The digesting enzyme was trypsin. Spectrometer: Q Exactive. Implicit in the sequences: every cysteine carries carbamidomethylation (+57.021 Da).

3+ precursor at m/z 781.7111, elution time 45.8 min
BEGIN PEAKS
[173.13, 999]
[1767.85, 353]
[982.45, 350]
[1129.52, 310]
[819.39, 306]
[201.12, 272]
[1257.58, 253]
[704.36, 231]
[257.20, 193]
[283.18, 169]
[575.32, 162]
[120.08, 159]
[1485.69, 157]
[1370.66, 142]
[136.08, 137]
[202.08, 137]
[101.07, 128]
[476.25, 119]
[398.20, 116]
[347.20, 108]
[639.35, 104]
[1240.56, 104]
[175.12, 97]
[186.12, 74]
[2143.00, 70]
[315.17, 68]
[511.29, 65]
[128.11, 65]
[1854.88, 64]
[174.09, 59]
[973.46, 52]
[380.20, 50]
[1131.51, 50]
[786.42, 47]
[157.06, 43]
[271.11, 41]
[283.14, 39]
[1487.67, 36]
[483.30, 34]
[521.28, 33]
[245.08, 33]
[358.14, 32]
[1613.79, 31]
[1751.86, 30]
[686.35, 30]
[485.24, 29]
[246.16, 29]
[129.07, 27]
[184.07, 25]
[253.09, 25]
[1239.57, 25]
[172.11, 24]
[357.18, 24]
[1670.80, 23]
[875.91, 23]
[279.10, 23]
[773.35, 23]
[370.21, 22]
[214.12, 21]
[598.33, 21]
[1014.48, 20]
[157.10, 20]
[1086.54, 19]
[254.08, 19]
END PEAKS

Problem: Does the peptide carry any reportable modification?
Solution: No modification to report.

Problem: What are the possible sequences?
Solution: TVNSSSPGKDIQFYDEVETAR, probability 99%

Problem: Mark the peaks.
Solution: a2+ 173.13, y15+ 1767.85, y8+ 982.45, y9+ 1129.52, y7+ 819.39, b2+ 201.12, y10+ 1257.58, y6+ 704.36, int. PGK 283.18, y5+ 575.32, immonium F 120.08, y12+ 1485.69, y11+ 1370.66, immonium Y 136.08, int. NS 202.08, immonium Q 101.07, y4+ 476.25, int. PGKD 398.20, y3+ 347.20, int. PGKDIQ 639.35, y10-NH3+ 1240.56, y1+ 175.12, int. GK 186.12, y19+ 2143.00, b3+ 315.17, int. PGKDI 511.29, y16+ 1854.88, int. NS-CO 174.09, b10+ 973.46, int. DE 245.08, y13+ 1613.79, y6-H2O+ 686.35, y2+ 246.16, int. NS-H2O 184.07, y10-H2O+ 1239.57, int. DIQ 357.18, y14+ 1670.80, int. YD 279.10, int. SPGK 370.21, int. VN 214.12, b11+ 1086.54

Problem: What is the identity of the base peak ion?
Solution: m/z 173.13, ion a2+, the first 2 residues (TV), charge 1+, minus CO.

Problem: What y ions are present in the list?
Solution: y1, y2, y3, y4, y5, y6, y7, y8, y9, y10, y11, y12, y13, y14, y15, y16 and y19.

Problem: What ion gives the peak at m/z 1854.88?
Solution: The ion y16+ accounts for m/z 1854.88: the last 16 residues (SPGKDIQFYDEVETAR), charge 1+.

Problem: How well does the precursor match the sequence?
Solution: Expected m/z 781.7082; deviation +3.8 ppm.